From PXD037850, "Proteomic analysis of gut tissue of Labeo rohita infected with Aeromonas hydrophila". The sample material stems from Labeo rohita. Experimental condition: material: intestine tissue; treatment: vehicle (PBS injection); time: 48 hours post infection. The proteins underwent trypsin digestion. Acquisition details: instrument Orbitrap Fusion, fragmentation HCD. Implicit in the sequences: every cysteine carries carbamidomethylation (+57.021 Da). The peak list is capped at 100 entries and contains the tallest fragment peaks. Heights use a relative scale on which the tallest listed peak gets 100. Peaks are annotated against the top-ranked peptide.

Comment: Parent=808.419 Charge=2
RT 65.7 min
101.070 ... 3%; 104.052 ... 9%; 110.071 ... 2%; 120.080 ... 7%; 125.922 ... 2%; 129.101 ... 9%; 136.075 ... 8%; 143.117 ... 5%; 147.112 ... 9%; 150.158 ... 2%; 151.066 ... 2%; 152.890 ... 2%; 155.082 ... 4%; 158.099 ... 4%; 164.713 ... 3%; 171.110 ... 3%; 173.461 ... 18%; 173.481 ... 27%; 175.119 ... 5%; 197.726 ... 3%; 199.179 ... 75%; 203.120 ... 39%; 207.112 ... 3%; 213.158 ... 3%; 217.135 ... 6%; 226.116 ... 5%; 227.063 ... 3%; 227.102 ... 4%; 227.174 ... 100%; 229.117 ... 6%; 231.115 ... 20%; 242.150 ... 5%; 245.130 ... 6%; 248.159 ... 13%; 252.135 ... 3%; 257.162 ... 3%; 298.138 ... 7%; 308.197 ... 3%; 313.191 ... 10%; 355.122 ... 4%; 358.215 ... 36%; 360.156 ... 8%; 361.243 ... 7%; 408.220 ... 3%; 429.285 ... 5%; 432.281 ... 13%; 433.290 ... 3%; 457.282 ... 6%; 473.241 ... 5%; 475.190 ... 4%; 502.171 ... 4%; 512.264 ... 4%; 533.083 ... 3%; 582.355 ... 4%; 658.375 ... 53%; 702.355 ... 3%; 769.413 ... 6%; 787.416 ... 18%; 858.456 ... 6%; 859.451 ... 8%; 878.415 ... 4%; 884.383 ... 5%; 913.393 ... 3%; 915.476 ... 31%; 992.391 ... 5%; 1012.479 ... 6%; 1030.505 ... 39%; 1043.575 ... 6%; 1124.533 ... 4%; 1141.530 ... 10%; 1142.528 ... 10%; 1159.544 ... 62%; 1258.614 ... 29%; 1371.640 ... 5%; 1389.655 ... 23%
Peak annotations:
104.052,immonium M
129.101,y1-H2O
147.112,y1
199.179,a2
203.120,int. MV-CO
217.135,int. IM-CO
227.102,int. EP
227.174,b2
229.117,int. VE
231.115,int. MV
245.130,int. IM
248.159,y2
298.138,int. AEP
358.215,b3
360.156,int. MVE
361.243,y3
429.285,a4
432.281,y4
457.282,b4
473.241,int. IMVE
658.375,y6
769.413,y7-H2O
787.416,y7
858.456,y8
915.476,y9
1030.505,y10
1141.530,y11-H2O
1142.528,y11-NH3
1159.544,y11
1258.614,y12
1371.640,y13-H2O
1389.655,y13
Putative IDs: {"LIMVEDGAEPEALTK": "99%"}
Calculated mass: 1614.8175 Da | Matched intensity: 76% | Measured neutral mass: 1614.823 Da